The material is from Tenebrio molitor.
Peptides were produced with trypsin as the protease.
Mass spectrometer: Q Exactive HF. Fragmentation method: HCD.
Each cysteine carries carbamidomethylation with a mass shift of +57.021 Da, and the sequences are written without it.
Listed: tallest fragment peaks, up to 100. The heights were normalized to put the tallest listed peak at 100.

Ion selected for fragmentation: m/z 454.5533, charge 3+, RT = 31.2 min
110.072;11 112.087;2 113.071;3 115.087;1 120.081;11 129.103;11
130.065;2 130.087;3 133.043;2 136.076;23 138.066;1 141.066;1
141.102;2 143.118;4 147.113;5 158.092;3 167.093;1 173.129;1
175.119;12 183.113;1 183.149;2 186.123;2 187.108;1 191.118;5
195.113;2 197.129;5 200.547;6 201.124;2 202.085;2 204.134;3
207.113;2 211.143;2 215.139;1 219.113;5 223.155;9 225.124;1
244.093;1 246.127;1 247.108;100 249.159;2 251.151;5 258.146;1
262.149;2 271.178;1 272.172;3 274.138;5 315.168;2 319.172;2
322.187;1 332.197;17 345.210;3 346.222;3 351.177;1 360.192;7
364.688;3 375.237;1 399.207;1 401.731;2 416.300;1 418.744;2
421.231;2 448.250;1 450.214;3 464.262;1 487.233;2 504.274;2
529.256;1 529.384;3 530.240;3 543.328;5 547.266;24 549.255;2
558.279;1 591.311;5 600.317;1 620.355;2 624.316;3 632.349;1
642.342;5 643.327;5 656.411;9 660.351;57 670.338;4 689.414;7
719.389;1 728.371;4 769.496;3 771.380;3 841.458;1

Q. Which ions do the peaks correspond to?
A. 175.119 y1; 262.149 y2; 375.237 y3; 504.274 y4; 591.311 y5; 728.371 y6; 364.688 y6++; 841.458 y7; 421.231 y7++; 624.316 y10++; 158.092 y1-NH3; 558.279 y9-NH3++; 202.085 a2; 110.072 immonium H; 112.087 immonium R-NH3; 136.076 immonium Y

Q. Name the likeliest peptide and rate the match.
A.
- NDQYLHSEISR (99%)